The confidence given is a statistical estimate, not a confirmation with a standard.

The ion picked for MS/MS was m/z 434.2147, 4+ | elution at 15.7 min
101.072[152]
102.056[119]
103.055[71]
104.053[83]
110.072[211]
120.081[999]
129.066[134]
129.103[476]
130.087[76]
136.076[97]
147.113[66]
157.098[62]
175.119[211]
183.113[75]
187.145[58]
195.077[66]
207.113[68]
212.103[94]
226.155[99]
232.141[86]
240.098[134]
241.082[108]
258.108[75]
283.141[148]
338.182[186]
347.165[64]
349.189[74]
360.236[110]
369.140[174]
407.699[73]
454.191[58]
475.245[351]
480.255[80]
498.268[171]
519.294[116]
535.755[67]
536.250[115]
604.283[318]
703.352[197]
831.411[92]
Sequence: KPGQSFQEQVEHYR with an M+1 precursor, 90%
Molecular formula: C76H113N23O24
Share of listed intensity explained: 65%
Stretches of unproven order: K1-P2, G3-S5, F6-E8
Peak identities:
101.072[152] = imm Q
102.056[119] = imm E
103.055[71] = n/a
104.053[83] = n/a
110.072[211] = imm H
120.081[999] = imm F
129.066[134] = n/a
129.103[476] = n/a
130.087[76] = n/a
136.076[97] = imm Y
147.113[66] = n/a
157.098[62] = n/a
175.119[211] = y1
183.113[75] = n/a
187.145[58] = n/a
195.077[66] = n/a
207.113[68] = n/a
212.103[94] = n/a
226.155[99] = b2
232.141[86] = n/a
240.098[134] = int. QE-H2O
241.082[108] = n/a
258.108[75] = int. QE
283.141[148] = int. PGQ
338.182[186] = y2
347.165[64] = n/a
349.189[74] = n/a
360.236[110] = n/a
369.140[174] = n/a
407.699[73] = y6-NH3²⁺
454.191[58] = n/a
475.245[351] = y3
480.255[80] = b5-H2O
498.268[171] = b5
519.294[116] = n/a
535.755[67] = y8-H2O²⁺
536.250[115] = y8-NH3²⁺
604.283[318] = y4
703.352[197] = y5
831.411[92] = y6

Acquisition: The biological material was derived from Homo sapiens. Sample conditions: material: fibroblast cells; treatment: interleukin 1-beta; extract: nuclear protein fraction; method: data-dependent LC-MS/MS, Q Exactive, label-free. Proteins were digested with trypsin. Precursor fragmentation: HCD.